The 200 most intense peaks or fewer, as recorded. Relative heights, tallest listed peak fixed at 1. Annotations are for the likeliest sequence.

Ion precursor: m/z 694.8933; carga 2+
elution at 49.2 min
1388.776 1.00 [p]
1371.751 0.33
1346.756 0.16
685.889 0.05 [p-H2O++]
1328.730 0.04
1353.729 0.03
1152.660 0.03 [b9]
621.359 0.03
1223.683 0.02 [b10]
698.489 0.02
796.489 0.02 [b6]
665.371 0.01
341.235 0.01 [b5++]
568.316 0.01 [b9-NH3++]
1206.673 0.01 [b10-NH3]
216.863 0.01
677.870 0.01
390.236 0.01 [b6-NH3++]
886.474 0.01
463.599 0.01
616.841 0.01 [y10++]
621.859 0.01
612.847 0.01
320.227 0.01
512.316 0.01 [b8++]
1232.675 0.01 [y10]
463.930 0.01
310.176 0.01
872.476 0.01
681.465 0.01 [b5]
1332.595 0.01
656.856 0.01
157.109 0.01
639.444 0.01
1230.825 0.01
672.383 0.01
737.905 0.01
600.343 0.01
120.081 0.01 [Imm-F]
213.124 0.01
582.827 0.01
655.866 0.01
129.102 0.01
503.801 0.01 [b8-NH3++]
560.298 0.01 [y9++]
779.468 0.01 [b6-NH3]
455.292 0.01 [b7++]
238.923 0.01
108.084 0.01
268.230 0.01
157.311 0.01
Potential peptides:
* RLRVRDINEAF [90%]
Modified residues: none; Formula: C60H101N21O17; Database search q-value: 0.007; Precursor neutral mass: 1387.772 Da; Residues the ladder does not order: R3-R5

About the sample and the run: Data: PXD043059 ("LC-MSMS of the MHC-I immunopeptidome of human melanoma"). Taxon: Homo sapiens. Sample conditions: extract: MHC class I immunoprecipitated peptides. The samples were not digested with a protease. The peptides were measured on orbitrap.